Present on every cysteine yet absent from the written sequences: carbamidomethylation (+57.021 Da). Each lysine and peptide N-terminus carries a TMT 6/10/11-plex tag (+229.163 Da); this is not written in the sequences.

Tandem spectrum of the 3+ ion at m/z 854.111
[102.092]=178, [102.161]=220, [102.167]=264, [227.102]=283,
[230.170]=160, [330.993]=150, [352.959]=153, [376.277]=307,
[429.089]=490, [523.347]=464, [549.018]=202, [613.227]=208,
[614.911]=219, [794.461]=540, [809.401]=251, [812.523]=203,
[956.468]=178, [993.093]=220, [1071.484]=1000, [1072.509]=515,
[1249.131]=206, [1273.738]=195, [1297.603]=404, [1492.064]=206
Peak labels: 376.277 [y1]; 523.347 [y2]; 794.461 [y5]; 809.401 [b5]; 956.468 [b6]; 1071.484 [b7]; 1297.603 [b9]; 227.102 [PE internal]; 230.170 [tag ion]
Sequence: FTDDTFDPELAATIGVDFK
Certainty: 90%
Mods: only the fixed ones
Chemical formula: C112[13C]8H180N22[15N]2O37
Share of listed intensity explained: 50%
Bonds covered: 7 of 18
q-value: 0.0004
Source protein: Ras-related protein Rab-18 (Rab18, Q5EB77)
Residues: 28-46
Order taken from the database: F1-T5, P8-E9, L10-I14, G15-D17

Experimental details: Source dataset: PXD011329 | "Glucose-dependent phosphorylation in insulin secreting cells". Material from Rattus norvegicus was analysed. Sample details: strain: INS-1E; material: cell lysate; medium: Krebs-Ringer bicarbonate HEPES buffer; multiplexed conditions: high glucose 16.7 mM and low glucose 2.5 mM at 5, 30 and 60 min. Proteolytic enzyme: trypsin. Instrument for these spectra: LTQ Orbitrap Elite.